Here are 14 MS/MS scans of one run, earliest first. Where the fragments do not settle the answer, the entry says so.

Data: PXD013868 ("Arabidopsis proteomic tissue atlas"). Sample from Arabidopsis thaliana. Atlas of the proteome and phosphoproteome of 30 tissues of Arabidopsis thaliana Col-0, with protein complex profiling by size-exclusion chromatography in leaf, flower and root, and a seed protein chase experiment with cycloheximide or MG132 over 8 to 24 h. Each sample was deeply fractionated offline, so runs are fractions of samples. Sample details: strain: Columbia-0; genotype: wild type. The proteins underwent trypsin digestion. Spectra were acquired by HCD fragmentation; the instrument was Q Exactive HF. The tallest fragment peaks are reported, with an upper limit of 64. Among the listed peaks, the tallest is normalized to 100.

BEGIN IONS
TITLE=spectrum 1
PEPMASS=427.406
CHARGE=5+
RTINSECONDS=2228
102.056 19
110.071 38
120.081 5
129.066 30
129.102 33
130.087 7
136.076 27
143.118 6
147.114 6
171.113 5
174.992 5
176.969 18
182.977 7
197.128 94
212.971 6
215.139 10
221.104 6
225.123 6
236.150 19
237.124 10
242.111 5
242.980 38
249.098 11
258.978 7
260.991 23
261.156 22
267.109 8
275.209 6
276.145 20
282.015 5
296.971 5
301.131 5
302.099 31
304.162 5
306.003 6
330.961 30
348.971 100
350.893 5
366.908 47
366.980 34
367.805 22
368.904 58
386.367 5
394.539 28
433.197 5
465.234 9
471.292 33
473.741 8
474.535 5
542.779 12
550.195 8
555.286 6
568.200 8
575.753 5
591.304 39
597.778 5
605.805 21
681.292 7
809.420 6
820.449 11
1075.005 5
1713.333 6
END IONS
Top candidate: EIEHEN[+0.9840]GITYHSHNPINK
Chance of being right: 0.90
Next best: n/a
Backbone bonds with an ion: 7 of 17
Neutral mass: 2131.994 Da
Ion assignments:
m/z 147.114: y1
m/z 261.156: y2
m/z 471.292: y4
m/z 236.150: y4^2+
m/z 809.420: y7
m/z 473.741: y8^2+
m/z 555.286: y9^2+
m/z 605.805: y10^2+
m/z 129.102: y1-H2O
m/z 130.087: y1-NH3
m/z 465.234: y8-NH3^2+
m/z 225.123: b2-H2O
m/z 102.056: a1
m/z 215.139: a2
m/z 302.099: int EN[+0.9840]G
m/z 110.071: imm. H
m/z 136.076: imm. Y

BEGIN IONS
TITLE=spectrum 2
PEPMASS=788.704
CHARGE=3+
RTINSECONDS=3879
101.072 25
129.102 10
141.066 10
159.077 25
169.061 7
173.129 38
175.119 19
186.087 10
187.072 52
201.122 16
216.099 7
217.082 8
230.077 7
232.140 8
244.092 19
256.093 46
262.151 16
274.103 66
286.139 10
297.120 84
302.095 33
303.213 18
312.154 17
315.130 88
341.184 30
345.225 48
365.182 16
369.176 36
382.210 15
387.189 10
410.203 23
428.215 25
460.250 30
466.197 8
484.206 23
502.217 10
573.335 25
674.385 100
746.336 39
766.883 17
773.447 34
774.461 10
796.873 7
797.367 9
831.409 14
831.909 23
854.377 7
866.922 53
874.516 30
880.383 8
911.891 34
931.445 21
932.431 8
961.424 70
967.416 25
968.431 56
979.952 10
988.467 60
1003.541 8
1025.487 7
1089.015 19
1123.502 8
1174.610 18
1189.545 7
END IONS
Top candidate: EGQILDDTPAAEGVSAEDM[+15.9949]DKR isolated at M+1
Chance of being right: 0.90
Next best: n/a
Backbone bonds with an ion: 12 of 21
Neutral mass: 2363.090 Da (M+1 peak)
Ion assignments:
m/z 175.119: y1
m/z 303.213: y2
m/z 880.383: y7
m/z 967.416: y8
m/z 484.206: y8^2+
m/z 1123.502: y10
m/z 746.336: y14^2+
m/z 796.873: y15^2+
m/z 854.377: y16^2+
m/z 911.891: y17^2+
m/z 968.431: y18^2+
m/z 1089.015: y20^2+
m/z 187.072: b2
m/z 315.130: b3
m/z 428.215: b4
m/z 169.061: b2-H2O
m/z 297.120: b3-H2O
m/z 410.203: b4-H2O
m/z 159.077: a2
m/z 286.139: int EGV
m/z 341.184: int TPAA
m/z 369.176: int PAAE
m/z 387.189: int VSAE
m/z 101.072: imm. Q

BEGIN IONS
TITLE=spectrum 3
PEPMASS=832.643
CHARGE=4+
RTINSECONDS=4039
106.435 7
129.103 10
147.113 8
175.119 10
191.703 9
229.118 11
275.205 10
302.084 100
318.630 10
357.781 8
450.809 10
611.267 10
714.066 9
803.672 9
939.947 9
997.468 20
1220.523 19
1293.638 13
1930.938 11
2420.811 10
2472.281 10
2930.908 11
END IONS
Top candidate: IDESDKTSTENIDETGNALTAEDQLTMEKK isolated at M+1
Chance of being right: 0.60
Next best: n/a
Neutral mass: 3326.543 Da (M+1 peak)
Ion assignments:
m/z 147.113: y1
m/z 275.205: y2
m/z 1293.638: y11
m/z 939.947: y17^2+
m/z 997.468: y18^2+
m/z 229.118: b2
m/z 1220.523: b11
m/z 129.103: y1-H2O

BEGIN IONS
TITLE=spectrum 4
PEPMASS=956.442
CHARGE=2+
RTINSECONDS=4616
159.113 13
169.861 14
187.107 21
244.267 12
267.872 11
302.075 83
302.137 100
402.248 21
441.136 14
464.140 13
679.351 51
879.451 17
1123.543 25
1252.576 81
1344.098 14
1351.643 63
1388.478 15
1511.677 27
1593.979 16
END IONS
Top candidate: SVDVC[+57.0215]VEDETVNYLNR
Chance of being right: 0.99
Next best: n/a
Backbone bonds with an ion: 8 of 15
Neutral mass: 1910.869 Da
Ion assignments:
m/z 402.248: y3
m/z 679.351: y5
m/z 1123.543: y9
m/z 1252.576: y10
m/z 1351.643: y11
m/z 1511.677: y12
m/z 187.107: b2
m/z 302.137: b3
m/z 159.113: a2

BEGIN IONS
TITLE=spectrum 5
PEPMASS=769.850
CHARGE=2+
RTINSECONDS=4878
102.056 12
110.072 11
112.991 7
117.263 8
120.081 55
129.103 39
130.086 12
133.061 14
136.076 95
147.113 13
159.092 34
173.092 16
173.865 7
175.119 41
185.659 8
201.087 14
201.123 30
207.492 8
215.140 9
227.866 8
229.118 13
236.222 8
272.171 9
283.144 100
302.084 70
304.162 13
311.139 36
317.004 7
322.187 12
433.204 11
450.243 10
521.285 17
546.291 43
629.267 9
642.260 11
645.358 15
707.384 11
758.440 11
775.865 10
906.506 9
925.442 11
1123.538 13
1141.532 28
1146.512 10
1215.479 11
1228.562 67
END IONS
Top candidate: YFSSEW[+31.9898]SVAQFR
Chance of being right: 0.90
Next best: n/a
Backbone bonds with an ion: 8 of 11
Neutral mass: 1537.685 Da
Ion assignments:
m/z 175.119: y1
m/z 322.187: y2
m/z 450.243: y3
m/z 521.285: y4
m/z 707.384: y6
m/z 925.442: y7
m/z 1141.532: y9
m/z 1228.562: y10
m/z 311.139: b2
m/z 283.144: a2
m/z 102.056: imm. E
m/z 120.081: imm. F
m/z 136.076: imm. Y
m/z 159.092: imm. W

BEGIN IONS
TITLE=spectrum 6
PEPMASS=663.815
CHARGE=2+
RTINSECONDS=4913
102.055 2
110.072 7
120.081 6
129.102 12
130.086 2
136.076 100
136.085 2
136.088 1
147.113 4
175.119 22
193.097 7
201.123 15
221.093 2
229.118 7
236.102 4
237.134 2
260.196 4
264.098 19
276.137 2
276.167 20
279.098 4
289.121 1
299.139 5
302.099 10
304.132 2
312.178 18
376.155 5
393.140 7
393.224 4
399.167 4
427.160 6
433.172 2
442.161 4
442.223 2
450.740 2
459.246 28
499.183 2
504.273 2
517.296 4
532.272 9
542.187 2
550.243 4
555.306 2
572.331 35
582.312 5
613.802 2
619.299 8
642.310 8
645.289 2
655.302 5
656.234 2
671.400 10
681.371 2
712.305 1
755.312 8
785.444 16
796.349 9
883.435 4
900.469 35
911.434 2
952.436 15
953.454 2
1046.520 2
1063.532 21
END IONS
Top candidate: [+43.0058]-GYYDNVLFHR
Chance of being right: 0.90
Next best: n/a
Backbone bonds with an ion: 9 of 9
Neutral mass: 1325.615 Da
Ion assignments:
m/z 175.119: y1
m/z 312.178: y2
m/z 459.246: y3
m/z 572.331: y4
m/z 671.400: y5
m/z 785.444: y6
m/z 393.224: y6^2+
m/z 900.469: y7
m/z 450.740: y7^2+
m/z 1063.532: y8
m/z 532.272: y8^2+
m/z 613.802: y9^2+
m/z 264.098: b2
m/z 427.160: b3
m/z 542.187: b4
m/z 656.234: b5
m/z 442.223: y3-NH3
m/z 555.306: y4-NH3
m/z 883.435: y7-NH3
m/z 236.102: a2
m/z 399.167: a3
m/z 655.302: p-NH3^2+
m/z 279.098: int YD
m/z 393.140: int YDN
m/z 442.161: int YYD
m/z 110.072: imm. H
m/z 120.081: imm. F
m/z 136.076: imm. Y

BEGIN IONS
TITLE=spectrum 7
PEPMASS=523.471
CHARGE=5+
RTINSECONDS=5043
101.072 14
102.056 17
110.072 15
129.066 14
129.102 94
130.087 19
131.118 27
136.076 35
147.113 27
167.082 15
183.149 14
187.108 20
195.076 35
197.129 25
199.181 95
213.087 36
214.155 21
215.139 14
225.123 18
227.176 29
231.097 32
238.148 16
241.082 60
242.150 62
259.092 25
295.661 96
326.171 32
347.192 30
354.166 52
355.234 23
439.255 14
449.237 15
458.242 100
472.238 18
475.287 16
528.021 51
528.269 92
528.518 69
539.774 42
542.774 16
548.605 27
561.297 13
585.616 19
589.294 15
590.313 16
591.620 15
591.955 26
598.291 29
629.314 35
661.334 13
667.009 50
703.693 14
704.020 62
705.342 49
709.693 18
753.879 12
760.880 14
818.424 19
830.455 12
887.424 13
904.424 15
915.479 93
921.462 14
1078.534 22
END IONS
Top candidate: EELLQLLEHDNAKYPLDDKAEK isolated at M+2
Chance of being right: 0.90
Next best: n/a
Backbone bonds with an ion: 15 of 21
Neutral mass: 2612.319 Da (M+2 peak)
Ion assignments:
m/z 147.113: y1
m/z 347.192: y3
m/z 475.287: y4
m/z 238.148: y4^2+
m/z 590.313: y5
m/z 295.661: y5^2+
m/z 705.342: y6
m/z 818.424: y7
m/z 915.479: y8
m/z 458.242: y8^2+
m/z 1078.534: y9
m/z 539.774: y9^2+
m/z 753.879: y13^2+
m/z 548.605: y14^3+
m/z 591.620: y15^3+
m/z 629.314: y16^3+
m/z 667.009: y17^3+
m/z 709.693: y18^3+
m/z 259.092: b2
m/z 129.102: y1-H2O
m/z 130.087: y1-NH3
m/z 449.237: y8-H2O^2+
m/z 241.082: b2-H2O
m/z 354.166: b3-H2O
m/z 102.056: a1
m/z 231.097: a2
m/z 199.181: int LL-CO
m/z 214.155: int LQ-CO
m/z 227.176: int LL
m/z 242.150: int LQ
m/z 326.171: int PLD
m/z 355.234: int LLQ
m/z 472.238: int LDDK
m/z 101.072: imm. Q
m/z 110.072: imm. H
m/z 136.076: imm. Y
m/z 591.955: y15^3+ iso1

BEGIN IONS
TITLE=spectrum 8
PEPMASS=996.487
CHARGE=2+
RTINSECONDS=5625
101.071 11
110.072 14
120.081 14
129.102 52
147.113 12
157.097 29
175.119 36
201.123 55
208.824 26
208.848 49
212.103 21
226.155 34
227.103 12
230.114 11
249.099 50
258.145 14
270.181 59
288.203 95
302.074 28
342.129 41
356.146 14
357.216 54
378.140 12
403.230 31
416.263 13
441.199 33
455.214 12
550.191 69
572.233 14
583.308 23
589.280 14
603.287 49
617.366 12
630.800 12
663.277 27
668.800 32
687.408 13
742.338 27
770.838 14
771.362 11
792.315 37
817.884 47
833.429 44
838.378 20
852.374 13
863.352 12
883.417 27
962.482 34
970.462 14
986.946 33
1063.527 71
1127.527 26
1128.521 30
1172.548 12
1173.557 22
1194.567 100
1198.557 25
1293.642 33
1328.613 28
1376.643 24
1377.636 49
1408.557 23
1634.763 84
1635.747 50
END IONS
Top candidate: GVLSPDEVMTESETIDLR isolated at M+1
Chance of being right: 0.99
Next best: n/a
Backbone bonds with an ion: 12 of 17
Neutral mass: 1990.959 Da (M+1 peak)
Ion assignments:
m/z 175.119: y1
m/z 288.203: y2
m/z 403.230: y3
m/z 617.366: y5
m/z 833.429: y7
m/z 962.482: y8
m/z 1063.527: y9
m/z 1194.567: y10
m/z 1293.642: y11
m/z 1634.763: y14
m/z 817.884: y14^2+
m/z 157.097: b2
m/z 270.181: b3
m/z 357.216: b4
m/z 589.280: y10-NH3^2+
m/z 129.102: a2
m/z 342.129: int PDE
m/z 441.199: int PDEV

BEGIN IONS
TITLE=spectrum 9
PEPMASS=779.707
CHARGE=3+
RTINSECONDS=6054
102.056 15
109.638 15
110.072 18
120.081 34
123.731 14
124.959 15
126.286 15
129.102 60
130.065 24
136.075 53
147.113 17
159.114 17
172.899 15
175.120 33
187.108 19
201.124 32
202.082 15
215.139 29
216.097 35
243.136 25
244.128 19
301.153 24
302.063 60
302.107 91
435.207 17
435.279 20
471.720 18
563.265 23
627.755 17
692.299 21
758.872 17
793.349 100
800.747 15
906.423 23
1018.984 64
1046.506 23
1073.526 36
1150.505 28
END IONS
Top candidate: NSVTADRESLIDEITEQMER isolated at M+1
Chance of being right: 0.99
Next best: n/a
Backbone bonds with an ion: 10 of 19
Neutral mass: 2336.099 Da (M+1 peak)
Ion assignments:
m/z 175.120: y1
m/z 435.207: y3
m/z 563.265: y4
m/z 692.299: y5
m/z 793.349: y6
m/z 906.423: y7
m/z 1150.505: y9
m/z 202.082: b2
m/z 301.153: b3
m/z 1073.526: b10
m/z 471.720: b9-H2O^2+
m/z 102.056: imm. E

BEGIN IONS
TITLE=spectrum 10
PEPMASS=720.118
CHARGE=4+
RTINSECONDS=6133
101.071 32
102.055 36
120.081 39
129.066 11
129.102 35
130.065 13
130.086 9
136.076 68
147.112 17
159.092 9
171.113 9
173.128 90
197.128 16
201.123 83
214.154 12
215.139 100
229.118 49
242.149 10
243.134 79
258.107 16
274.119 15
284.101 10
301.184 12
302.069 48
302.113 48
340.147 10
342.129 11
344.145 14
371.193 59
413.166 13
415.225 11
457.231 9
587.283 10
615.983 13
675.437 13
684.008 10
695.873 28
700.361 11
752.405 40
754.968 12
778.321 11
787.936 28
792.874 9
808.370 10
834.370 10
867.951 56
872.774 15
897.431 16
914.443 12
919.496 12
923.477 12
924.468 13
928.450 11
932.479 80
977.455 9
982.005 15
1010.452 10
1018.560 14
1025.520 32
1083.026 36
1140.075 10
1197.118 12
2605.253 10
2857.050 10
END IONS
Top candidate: LEQLDLDSVEC[+57.0215]ALDEKVEDKVTSLK isolated at M+1
Chance of being right: 0.99
Next best: n/a
Backbone bonds with an ion: 14 of 24
Neutral mass: 2876.443 Da (M+1 peak)
Ion assignments:
m/z 147.112: y1
m/z 675.437: y6
m/z 919.496: y8
m/z 1018.560: y9
m/z 695.873: y12^2+
m/z 752.405: y13^2+
m/z 787.936: y14^2+
m/z 867.951: y15^2+
m/z 932.479: y16^2+
m/z 982.005: y17^2+
m/z 1025.520: y18^2+
m/z 684.008: y18^3+
m/z 1083.026: y19^2+
m/z 243.134: b2
m/z 371.193: b3
m/z 914.443: b8
m/z 129.102: y1-H2O
m/z 130.086: y1-NH3
m/z 923.477: y16-H2O^2+
m/z 897.431: b8-NH3
m/z 215.139: a2
m/z 173.128: int VT-CO
m/z 201.123: int VT
m/z 214.154: int QL-CO
m/z 229.118: int LD
m/z 242.149: int QL
m/z 258.107: int EQ
m/z 344.145: int DLD
m/z 457.231: int LDLD
m/z 101.071: imm. Q
m/z 102.055: imm. E

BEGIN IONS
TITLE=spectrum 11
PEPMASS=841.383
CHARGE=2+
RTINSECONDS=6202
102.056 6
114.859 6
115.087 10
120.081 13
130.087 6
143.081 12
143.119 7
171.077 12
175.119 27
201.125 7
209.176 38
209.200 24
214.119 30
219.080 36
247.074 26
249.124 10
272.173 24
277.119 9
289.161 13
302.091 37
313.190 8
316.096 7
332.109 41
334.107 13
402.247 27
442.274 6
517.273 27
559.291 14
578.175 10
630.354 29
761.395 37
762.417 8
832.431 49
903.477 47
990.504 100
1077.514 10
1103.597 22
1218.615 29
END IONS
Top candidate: DMSEDLSAAMLDLNR isolated at M+1
Chance of being right: 0.99
Next best: n/a
Backbone bonds with an ion: 13 of 14
Neutral mass: 1680.751 Da (M+1 peak)
Ion assignments:
m/z 175.119: y1
m/z 289.161: y2
m/z 402.247: y3
m/z 517.273: y4
m/z 630.354: y5
m/z 761.395: y6
m/z 832.431: y7
m/z 903.477: y8
m/z 990.504: y9
m/z 1103.597: y10
m/z 1218.615: y11
m/z 247.074: b2
m/z 334.107: b3
m/z 578.175: b5
m/z 316.096: b3-H2O
m/z 219.080: a2
m/z 115.087: int AA-CO
m/z 143.081: int AA
m/z 201.125: int LS
m/z 332.109: int SED
m/z 102.056: imm. E

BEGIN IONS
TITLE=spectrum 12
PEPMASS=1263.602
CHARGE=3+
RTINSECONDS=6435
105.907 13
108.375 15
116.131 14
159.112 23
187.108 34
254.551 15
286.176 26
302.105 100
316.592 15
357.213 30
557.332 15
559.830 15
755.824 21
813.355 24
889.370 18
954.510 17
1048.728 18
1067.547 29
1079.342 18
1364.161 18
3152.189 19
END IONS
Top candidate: SVVAESEEVMIDDISSLGNTDTQIADGPPGDSAGPGKK isolated at M+2
Chance of being right: 0.50
Next best: SVVAESEEVMIDDISSLGN[+0.9840]TDTQIADGPPGDSAGPGKK isolated at M+1, 0.05
Neutral mass: 3787.784 Da (M+2 peak)
Ion assignments (top candidate):
m/z 1067.547: y12
m/z 187.108: b2
m/z 286.176: b3
m/z 357.213: b4
m/z 813.355: b8-H2O
m/z 159.112: a2

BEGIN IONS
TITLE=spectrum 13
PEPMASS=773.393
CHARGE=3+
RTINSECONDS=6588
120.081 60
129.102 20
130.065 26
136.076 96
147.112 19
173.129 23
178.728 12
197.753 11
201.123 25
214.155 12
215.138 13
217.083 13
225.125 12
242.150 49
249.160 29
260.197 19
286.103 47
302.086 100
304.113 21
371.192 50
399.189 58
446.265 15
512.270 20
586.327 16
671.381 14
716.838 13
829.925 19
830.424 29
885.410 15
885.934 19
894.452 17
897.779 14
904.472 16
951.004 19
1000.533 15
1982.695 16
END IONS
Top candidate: ESSLLQILDSYYTNKDGELK isolated at M+2
Chance of being right: 0.90
Next best: n/a
Backbone bonds with an ion: 8 of 19
Neutral mass: 2317.157 Da (M+2 peak)
Ion assignments:
m/z 147.112: y1
m/z 260.197: y2
m/z 446.265: y4
m/z 904.472: y8
m/z 716.838: y12^2+
m/z 829.925: y14^2+
m/z 217.083: b2
m/z 304.113: b3
m/z 129.102: y1-H2O
m/z 671.381: y6-H2O
m/z 286.103: b3-H2O
m/z 399.189: b4-H2O
m/z 512.270: b5-H2O
m/z 136.076: imm. Y
m/z 830.424: y14^2+ iso1

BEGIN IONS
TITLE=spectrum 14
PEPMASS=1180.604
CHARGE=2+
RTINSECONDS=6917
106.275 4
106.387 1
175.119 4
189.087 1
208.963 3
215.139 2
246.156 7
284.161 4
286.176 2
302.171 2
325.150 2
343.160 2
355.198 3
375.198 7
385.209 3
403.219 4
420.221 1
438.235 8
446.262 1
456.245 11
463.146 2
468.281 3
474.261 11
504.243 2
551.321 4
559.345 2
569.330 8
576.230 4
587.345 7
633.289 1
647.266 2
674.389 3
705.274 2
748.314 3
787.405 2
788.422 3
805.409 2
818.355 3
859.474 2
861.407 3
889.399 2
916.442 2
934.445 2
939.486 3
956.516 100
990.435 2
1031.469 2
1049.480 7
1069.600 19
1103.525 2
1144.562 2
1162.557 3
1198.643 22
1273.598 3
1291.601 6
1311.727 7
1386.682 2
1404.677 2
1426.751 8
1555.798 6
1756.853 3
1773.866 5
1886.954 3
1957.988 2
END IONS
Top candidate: TSITALW[+31.9898]EDIEIPANSIVEAR
Chance of being right: 0.90
Next best: n/a
Backbone bonds with an ion: 19 of 20
Neutral mass: 2359.193 Da
Ion assignments:
m/z 175.119: y1
m/z 246.156: y2
m/z 375.198: y3
m/z 674.389: y6
m/z 788.422: y7
m/z 859.474: y8
m/z 956.516: y9
m/z 1069.600: y10
m/z 1198.643: y11
m/z 1311.727: y12
m/z 1426.751: y13
m/z 1555.798: y14
m/z 1957.988: y17
m/z 189.087: b2
m/z 302.171: b3
m/z 403.219: b4
m/z 474.261: b5
m/z 587.345: b6
m/z 805.409: b7
m/z 934.445: b8
m/z 1049.480: b9
m/z 1162.557: b10
m/z 1291.601: b11
m/z 1404.677: b12
m/z 1773.866: b16
m/z 1886.954: b17
m/z 939.486: y9-NH3
m/z 284.161: b3-H2O
m/z 385.209: b4-H2O
m/z 456.245: b5-H2O
m/z 569.330: b6-H2O
m/z 787.405: b7-H2O
m/z 916.442: b8-H2O
m/z 1031.469: b9-H2O
m/z 1144.562: b10-H2O
m/z 1273.598: b11-H2O
m/z 1386.682: b12-H2O
m/z 446.262: a5
m/z 559.345: a6
m/z 215.139: int IT
m/z 286.176: int ITA
m/z 463.146: int W[+31.9898]ED
m/z 504.243: int TALW[+31.9898]
m/z 576.230: int LW[+31.9898]ED